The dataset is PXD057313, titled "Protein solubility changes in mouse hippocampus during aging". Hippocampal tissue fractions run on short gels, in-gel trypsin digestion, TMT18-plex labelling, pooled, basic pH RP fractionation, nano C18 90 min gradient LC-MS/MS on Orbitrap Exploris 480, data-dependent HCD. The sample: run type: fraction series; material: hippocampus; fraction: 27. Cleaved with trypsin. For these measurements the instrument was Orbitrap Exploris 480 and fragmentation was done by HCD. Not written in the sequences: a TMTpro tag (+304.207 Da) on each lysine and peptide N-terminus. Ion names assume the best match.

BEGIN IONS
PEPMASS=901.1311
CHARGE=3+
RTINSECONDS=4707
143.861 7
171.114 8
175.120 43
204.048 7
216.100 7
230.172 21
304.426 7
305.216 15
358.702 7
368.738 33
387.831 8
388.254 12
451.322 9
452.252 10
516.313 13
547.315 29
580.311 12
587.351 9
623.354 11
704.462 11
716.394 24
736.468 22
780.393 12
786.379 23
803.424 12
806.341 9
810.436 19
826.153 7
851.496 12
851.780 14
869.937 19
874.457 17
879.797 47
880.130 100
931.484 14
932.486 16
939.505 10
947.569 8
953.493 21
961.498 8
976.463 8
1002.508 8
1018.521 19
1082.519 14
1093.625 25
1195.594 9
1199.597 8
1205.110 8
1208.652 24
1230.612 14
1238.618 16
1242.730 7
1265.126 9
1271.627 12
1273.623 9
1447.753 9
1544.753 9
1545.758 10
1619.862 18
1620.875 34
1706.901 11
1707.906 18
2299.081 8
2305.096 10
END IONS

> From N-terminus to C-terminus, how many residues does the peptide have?
Length: 18 residues.

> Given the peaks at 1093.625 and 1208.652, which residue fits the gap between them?
Spacing 115.027 -> aspartate (D), residue mass 115.027.

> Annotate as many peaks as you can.
175.120 -> y1 +R, 736.468 -> y3 +KE, 368.738 -> y3²⁺, 851.496 -> y4 +D, 1093.625 -> y6 +LE, 547.315 -> y6²⁺, 1208.652 -> y7 +D, 1619.862 -> y11, 810.436 -> y11²⁺, 1706.901 -> y12 +S, 961.498 -> y14²⁺ +SQ, 452.252 -> b1 +M[Oxidation], 580.311 -> b2 +Q, 780.393 -> b4 +AE, 1082.519 -> b7 +SQS, 516.313 -> b2-CH4SO, 587.351 -> b3-CH4SO, 716.394 -> b4-CH4SO, 803.424 -> b5-CH4SO, 931.484 -> b6-CH4SO, 1018.521 -> b7-CH4SO, 1544.753 -> b12-CH4SO, 623.354 -> a3, 879.797 -> precursor-CH4SO³⁺, 305.216 -> tag ion, 880.130 -> precursor-CH4SO³⁺+i, 932.486 -> b6-CH4SO+i, 1545.758 -> b12-CH4SO+i, 1620.875 -> y11+i, 1707.906 -> y12+i

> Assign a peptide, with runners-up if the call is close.
M[Oxidation]QAESQSPTNVDLEDKER
Chance of being right: 99%